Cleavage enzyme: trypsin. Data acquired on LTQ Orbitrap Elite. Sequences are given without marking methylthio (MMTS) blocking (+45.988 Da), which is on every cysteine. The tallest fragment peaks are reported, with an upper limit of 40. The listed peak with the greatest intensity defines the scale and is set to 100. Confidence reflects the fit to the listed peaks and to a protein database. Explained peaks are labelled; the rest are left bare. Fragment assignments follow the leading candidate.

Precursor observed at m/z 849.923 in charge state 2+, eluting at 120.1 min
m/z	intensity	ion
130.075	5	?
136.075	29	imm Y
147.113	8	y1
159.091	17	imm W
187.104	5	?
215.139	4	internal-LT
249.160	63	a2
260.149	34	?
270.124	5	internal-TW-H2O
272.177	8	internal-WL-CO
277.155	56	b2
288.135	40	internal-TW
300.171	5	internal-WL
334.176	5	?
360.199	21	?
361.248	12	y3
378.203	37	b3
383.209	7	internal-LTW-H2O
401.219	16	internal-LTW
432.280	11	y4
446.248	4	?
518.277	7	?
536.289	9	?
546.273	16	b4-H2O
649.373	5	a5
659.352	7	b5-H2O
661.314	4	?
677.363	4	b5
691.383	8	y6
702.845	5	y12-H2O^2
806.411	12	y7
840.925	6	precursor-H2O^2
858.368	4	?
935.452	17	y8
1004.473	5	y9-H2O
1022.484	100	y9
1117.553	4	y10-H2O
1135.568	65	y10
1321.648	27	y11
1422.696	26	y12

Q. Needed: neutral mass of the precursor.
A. The neutral mass is 1697.831 Da, from (m/z − 1.00728) × 2.

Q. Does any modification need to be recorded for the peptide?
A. No, none.

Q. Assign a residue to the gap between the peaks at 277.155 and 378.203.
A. The gap comes to 101.048. The residue that fits is threonine (T), residue mass 101.048.

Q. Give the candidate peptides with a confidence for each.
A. YLTWLSEDQMATIK
P(correct): 99%
Close rivals: none found

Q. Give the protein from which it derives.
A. F-BAR domain-containing protein (HPBE_LOCUS9834, A0A3P7ZEG5), residues 690 to 703.

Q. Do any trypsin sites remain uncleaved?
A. There are none.

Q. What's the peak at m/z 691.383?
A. Assignment for m/z 691.383: y6, i.e. the last 6 residues (QMATIK), charge 1+.

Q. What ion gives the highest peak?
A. Peak at m/z 1022.484, assigned y9: the last 9 residues (SEDQMATIK), charge 1+.